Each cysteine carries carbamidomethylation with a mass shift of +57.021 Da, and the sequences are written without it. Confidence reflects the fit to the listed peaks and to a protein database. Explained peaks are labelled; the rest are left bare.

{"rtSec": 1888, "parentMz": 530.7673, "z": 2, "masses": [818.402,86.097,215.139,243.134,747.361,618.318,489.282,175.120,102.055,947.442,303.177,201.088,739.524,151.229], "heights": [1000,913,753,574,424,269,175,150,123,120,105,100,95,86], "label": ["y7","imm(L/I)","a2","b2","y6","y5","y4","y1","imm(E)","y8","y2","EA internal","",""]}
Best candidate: LEAEESVQR, probability 99%
Molecular formula: C43H73N13O18 | Monoisotopic mass: 1059.5197 Da | Mass error: +0.4 ppm | Cleavages seen: 7 of 8 | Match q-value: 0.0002 | Protein match: Glucosidase 2 subunit beta (CHLRE_17g725350v5, A0A2K3CQK9) | Location: 185-193 | Organism: Chlamydomonas reinhardtii

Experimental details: The sample comes from Chlamydomonas reinhardtii. Sample details: material: soluble secretome of mating gametes; extract: SDS-PAGE gel slice, tryptic digest. Digestion enzyme: trypsin. Which instrument? Orbitrap Fusion.